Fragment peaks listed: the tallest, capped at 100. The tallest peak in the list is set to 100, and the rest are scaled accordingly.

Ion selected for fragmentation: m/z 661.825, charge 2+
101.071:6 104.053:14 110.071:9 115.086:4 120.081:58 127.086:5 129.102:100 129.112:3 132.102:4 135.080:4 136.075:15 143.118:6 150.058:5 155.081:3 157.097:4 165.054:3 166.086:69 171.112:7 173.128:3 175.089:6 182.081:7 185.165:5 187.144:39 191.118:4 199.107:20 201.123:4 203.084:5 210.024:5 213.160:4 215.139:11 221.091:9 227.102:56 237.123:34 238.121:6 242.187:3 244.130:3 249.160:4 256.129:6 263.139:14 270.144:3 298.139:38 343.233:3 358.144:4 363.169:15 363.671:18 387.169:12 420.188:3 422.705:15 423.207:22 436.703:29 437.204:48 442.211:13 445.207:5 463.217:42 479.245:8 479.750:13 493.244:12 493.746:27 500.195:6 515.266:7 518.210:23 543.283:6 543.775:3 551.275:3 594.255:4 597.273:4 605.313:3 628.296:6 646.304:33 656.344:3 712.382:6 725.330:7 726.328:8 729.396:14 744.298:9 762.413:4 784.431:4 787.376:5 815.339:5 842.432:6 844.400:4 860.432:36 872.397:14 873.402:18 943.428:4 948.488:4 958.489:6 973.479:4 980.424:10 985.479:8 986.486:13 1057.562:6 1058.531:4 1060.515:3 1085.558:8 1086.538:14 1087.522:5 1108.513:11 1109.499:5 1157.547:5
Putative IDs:
#1 TLKPGTMMPEAF (confident, 99%)
Modifications: none
Calculated monoisotopic mass: 1321.6410 Da
Share of listed intensity explained: 38%
Bond coverage: 7 of 11
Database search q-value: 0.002
Protein: Tyrosine-protein kinase Yes (YES1, P07947)
Precursor neutral mass: 1321.635 Da
Assigned peaks:
166.086	y1
120.081	immonium F
463.217	y4
187.144	a2
298.139	internal PEA
860.432	b8
237.123	y2
518.210	internal PGTMM
729.396	b7
104.053	immonium M
1086.538	b10
387.169	internal PGTM
1108.513	y10
215.139	b2
980.424	y9
479.245	b9^2
256.129	internal PGT
842.432	b8-18
445.207	y4-18
358.144	internal MPE
1058.531	a10
594.255	y5
343.233	b3
543.775	b10^2

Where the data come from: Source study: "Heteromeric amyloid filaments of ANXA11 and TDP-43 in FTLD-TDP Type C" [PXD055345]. Sample origin: Homo sapiens. Conditions of this sample: material: prefrontal cortex, sarkosyl-insoluble filament extract; clinical group: FTLD-TDP type C; extract: sarkosyl-insoluble, chymotrypsin digest; fraction: 4. Proteolysis: chymotrypsin. For these measurements the instrument was Q Exactive Plus and fragmentation was done by HCD.